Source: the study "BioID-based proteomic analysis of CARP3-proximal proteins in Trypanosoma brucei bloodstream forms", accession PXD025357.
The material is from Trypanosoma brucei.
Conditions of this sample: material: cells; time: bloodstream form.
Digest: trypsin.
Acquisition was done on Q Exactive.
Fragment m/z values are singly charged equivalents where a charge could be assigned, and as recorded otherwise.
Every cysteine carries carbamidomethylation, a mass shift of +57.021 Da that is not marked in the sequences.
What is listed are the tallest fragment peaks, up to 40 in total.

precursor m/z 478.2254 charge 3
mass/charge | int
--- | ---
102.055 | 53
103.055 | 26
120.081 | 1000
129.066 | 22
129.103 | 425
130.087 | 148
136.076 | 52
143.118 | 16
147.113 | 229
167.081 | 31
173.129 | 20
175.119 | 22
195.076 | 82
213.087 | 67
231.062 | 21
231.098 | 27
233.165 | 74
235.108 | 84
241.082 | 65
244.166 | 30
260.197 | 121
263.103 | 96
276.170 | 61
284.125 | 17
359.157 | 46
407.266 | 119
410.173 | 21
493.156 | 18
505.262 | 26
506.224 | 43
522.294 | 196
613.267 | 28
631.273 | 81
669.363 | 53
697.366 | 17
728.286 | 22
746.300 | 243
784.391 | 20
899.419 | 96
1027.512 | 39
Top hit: EEFKDDFDFIK - 99%
Modifications: none | Formula: C67H93N13O22 | Precursor error: -1.0 ppm | Bond coverage: 8 of 10 | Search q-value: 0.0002 | Protein: Uncharacterized protein (Tb11.03.0530, Q387J6) | Protein's organism: Trypanosoma brucei | Residues the ladder does not order: E1-F3
Peak assignments:
- 102.055: a1
- 120.081: Imm-F
- 129.103: y1-H2O
- 130.087: y1-NH3
- 147.113: y1
- 231.062: internal-DD
- 231.098: a2
- 235.108: internal-DF-CO
- 241.082: b2-H2O
- 260.197: y2
- 263.103: internal-DF
- 276.170: internal-FK
- 359.157: internal-KDD
- 407.266: y3
- 410.173: internal-FDF
- 493.156: internal-DDFD
- 505.262: y4-NH3
- 506.224: internal-FKDD
- 522.294: y4
- 631.273: b5-H2O
- 669.363: y5
- 746.300: b6-H2O
- 784.391: y6
- 899.419: y7
- 1027.512: y8